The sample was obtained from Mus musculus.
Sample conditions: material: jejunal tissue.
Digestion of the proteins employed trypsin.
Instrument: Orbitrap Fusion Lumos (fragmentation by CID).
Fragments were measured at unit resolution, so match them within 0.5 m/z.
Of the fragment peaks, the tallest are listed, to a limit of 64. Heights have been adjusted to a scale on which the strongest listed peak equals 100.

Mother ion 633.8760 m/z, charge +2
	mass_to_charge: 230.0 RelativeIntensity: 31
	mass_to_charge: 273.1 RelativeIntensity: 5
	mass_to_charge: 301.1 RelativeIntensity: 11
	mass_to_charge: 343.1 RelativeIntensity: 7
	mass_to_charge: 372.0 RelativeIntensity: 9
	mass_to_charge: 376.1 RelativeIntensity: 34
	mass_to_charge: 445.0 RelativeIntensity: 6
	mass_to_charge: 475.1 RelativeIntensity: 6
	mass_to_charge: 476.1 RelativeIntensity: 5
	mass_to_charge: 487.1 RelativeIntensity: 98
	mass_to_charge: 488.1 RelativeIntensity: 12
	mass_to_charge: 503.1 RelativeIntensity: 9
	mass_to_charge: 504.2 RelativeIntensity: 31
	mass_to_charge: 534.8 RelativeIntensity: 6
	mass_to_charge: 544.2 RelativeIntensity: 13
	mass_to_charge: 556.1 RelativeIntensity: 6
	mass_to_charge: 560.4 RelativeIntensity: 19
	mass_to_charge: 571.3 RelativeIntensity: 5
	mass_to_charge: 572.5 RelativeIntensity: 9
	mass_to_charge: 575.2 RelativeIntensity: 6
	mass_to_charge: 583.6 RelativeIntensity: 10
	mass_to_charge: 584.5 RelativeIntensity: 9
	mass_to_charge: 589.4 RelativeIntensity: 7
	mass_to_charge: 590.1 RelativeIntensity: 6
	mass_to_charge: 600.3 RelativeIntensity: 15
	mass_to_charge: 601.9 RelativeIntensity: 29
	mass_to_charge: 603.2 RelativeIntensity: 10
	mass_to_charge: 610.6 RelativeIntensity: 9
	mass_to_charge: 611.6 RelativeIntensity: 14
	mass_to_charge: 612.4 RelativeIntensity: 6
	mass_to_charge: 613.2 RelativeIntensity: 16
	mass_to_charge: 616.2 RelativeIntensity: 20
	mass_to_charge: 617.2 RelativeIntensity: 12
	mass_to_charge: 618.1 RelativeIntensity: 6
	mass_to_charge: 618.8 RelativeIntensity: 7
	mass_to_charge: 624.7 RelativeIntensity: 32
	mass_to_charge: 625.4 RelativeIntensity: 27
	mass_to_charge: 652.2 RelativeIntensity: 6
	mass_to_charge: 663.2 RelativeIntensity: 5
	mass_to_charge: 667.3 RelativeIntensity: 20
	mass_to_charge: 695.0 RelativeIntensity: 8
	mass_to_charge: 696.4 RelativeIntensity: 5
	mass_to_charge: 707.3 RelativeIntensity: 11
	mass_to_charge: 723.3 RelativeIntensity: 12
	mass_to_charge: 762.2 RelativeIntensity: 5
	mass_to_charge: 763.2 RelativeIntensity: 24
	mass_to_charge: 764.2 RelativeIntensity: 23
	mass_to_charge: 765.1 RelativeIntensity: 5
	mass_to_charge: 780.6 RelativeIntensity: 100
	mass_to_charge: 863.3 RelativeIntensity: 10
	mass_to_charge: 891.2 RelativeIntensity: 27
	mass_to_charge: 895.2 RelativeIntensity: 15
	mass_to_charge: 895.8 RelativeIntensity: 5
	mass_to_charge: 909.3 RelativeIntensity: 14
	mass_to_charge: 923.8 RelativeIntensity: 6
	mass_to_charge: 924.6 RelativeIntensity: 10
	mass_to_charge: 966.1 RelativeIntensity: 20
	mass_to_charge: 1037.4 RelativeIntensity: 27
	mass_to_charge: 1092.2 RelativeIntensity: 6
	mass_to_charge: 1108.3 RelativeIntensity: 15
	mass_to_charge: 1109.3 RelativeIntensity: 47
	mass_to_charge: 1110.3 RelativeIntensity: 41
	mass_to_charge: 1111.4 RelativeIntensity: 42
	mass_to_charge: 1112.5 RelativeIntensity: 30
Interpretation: [TMT6plex]-AADLYQK[TMT6plex]
Assignment confidence: 99%
Elemental formula: C52[13C]8H97N11[15N]2O16 | Organism: Mus musculus | Precursor neutral mass: 1265.737 Da | Termini: one end was not made by the enzyme
Labelled peaks:
y4: 780.6
b3: 487.1
y1: 376.1
precursor-H2O²⁺: 624.7
y2: 504.2
b6: 891.2
b5: 763.2
y3: 667.3
y6: 966.1
y5: 895.2
b4: 600.3
b3 13C: 488.1
b1: 301.1
b2: 372.0
a1: 273.1